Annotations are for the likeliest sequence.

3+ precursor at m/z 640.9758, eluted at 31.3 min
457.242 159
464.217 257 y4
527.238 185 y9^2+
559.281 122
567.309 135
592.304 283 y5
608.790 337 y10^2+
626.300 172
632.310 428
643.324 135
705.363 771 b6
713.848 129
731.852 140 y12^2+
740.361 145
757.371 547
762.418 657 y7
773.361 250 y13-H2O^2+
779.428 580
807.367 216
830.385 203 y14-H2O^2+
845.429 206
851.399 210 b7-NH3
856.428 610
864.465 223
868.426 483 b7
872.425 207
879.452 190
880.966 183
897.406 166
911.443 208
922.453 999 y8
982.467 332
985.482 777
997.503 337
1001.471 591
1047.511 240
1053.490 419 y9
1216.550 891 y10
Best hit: KDNTFVYMC[+57.0215]GLKGMEK 90%
Formula: C83H133N21O25S3 | Monoisotopic mass: 1919.8944 Da | Precursor error: +5.8 ppm | Explained intensity: 46% | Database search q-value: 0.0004 | Order not fixed by the main ion series: K1-T4, F5-V6, G10-L11, G13-K16

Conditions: The origin of the sample is Arabidopsis thaliana. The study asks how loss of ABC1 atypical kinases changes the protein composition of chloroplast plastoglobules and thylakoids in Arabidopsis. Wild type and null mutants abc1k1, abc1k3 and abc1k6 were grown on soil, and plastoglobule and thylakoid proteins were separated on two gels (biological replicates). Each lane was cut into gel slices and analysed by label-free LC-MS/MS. Conditions of this sample: strain: Col-0; time: 2.5 weeks growth; medium: soil, 16 hour photoperiod. The digest was prepared with trypsin. Spectrometer: Q Exactive.